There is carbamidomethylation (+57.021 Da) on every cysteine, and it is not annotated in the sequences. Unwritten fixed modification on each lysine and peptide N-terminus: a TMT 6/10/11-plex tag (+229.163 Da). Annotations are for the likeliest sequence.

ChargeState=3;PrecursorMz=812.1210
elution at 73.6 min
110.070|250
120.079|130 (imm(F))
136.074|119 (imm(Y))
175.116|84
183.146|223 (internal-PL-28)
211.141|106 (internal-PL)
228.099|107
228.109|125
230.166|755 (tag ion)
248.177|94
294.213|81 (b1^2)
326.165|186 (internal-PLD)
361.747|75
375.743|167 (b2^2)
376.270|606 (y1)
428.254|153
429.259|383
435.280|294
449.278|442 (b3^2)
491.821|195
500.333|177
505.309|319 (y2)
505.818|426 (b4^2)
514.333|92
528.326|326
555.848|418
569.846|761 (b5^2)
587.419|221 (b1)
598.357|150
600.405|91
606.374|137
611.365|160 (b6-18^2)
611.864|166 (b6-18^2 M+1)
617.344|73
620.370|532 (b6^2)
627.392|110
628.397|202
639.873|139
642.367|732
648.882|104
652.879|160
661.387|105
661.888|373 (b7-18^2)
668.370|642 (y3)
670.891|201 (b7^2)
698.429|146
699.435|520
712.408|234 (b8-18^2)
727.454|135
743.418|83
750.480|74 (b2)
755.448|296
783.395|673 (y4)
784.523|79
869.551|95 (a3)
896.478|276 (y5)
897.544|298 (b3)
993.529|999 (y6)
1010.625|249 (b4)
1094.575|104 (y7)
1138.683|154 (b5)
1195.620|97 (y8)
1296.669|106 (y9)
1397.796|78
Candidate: KYFLQTTTPLDYEK
How sure: 99%
Chemical formula: C106[13C]12H183N20[15N]3O31 | Mass error: -14.5 ppm | Bond coverage: 13 of 13 | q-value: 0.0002 | From protein: Protocadherin 1 (Pcdh1, F7BJK1) | Location: 294-307 | Taxon: Mus musculus | Measured neutral mass: 2433.341 Da | Order not shown by the fragments: none

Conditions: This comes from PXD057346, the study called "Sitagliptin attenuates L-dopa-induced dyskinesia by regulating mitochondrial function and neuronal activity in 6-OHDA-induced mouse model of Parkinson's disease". Organism(s): Mus musculus. Sample conditions: run type: fraction series; material: striatum; mixed conditions: vehicle + L-dopa and sitagliptin + L-dopa; fraction: fraction 11. The proteins underwent trypsin digestion. MS2 spectra: HCD, acquired on Orbitrap Exploris 240.